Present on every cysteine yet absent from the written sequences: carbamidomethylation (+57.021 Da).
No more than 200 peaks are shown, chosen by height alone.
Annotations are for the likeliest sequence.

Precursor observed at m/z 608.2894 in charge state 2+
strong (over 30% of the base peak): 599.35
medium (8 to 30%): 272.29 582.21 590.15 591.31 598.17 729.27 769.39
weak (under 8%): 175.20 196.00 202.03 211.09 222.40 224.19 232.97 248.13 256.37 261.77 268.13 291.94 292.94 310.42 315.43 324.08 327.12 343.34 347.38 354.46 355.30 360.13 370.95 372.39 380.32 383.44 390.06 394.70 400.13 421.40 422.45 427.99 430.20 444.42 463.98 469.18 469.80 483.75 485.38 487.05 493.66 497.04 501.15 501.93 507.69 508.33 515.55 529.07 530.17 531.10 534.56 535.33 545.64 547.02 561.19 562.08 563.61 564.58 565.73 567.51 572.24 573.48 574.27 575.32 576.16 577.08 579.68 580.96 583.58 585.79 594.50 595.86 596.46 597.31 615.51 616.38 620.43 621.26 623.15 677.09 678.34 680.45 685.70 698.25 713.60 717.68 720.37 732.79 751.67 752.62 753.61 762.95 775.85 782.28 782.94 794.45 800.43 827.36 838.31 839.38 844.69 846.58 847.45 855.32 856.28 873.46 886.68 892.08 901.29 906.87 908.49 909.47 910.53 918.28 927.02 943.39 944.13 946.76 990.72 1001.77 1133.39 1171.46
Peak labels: y2 = 272.29, y3 = 343.34, y4 = 430.20, y7 = 729.27, y6-NH3 = 598.17, b4-NH3 = 355.30, b7-NH3 = 698.25, b8-NH3 = 769.39, p-H2O(2+) = 599.35
Sequence: QSGVDNNASAPR (0.99)
Modifications: none
Formula: C47H78N18O20
Monoisotopic mass: 1214.5640 Da
Precursor error: +0.2 ppm
Matched intensity: 41%
Bonds covered: 4 of 11
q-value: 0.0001
Measured neutral mass: 1214.564 Da

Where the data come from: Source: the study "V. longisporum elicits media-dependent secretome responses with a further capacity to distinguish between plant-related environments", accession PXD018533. Species sampled: Verticillium longisporum. Sample conditions: strain: Vl43; material: culture supernatant (exoproteome); medium: simulated xylem medium; time: 4 days in test medium after 4 days pre-culture. The protease here was trypsin. The peptide ions were fragmented by CID; the mass spectrometer was LTQ Orbitrap Velos. Fragments were measured at unit resolution, so match them within 0.5 m/z.